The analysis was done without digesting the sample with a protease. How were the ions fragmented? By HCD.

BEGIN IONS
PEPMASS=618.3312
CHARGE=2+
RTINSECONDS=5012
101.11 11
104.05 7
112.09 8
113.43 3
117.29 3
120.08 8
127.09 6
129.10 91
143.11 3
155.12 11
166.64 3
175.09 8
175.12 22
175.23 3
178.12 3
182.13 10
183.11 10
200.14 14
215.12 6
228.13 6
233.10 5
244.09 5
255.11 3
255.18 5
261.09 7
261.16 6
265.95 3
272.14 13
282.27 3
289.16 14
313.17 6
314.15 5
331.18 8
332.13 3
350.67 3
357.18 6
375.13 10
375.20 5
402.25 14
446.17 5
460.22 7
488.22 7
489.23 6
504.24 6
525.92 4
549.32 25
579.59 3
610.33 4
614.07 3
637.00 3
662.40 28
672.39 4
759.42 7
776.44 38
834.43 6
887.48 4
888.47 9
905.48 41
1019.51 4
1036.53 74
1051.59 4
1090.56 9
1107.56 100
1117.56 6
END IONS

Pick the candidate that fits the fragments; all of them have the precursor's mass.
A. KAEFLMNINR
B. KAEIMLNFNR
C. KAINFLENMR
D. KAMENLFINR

Choice D, KAMENLFINR. The b and y ion matches total 7 for A, 5 for B, 4 for C and 12 for D.

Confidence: 99%
Fragment matches: 175.12 (y1+), 289.16 (y2+), 402.25 (y3+), 549.32 (y4+), 662.40 (y5+), 776.44 (y6+), 905.48 (y7+), 1036.53 (y8+), 1107.56 (y9+), 200.14 (b2+), 331.18 (b3+), 460.22 (b4+), 272.14 (y2-NH3+), 759.42 (y6-NH3+), 887.48 (y7-H2O+), 182.13 (b2-H2O+), 183.11 (b2-NH3+), 313.17 (b3-H2O+), 314.15 (b3-NH3+), 101.11 (a1+), 228.13 (internal-NL), 233.10 (internal-ME-CO), 244.09 (internal-EN), 261.09 (internal-ME), 261.16 (internal-LF), 332.13 (internal-AME), 357.18 (internal-ENL), 375.13 (internal-MEN), 375.20 (internal-NLF), 446.17 (internal-AMEN), 488.22 (internal-MENL), 504.24 (internal-ENLF), 104.05 (imm(M)), 112.09 (imm(R-NH3)), 120.08 (imm(F))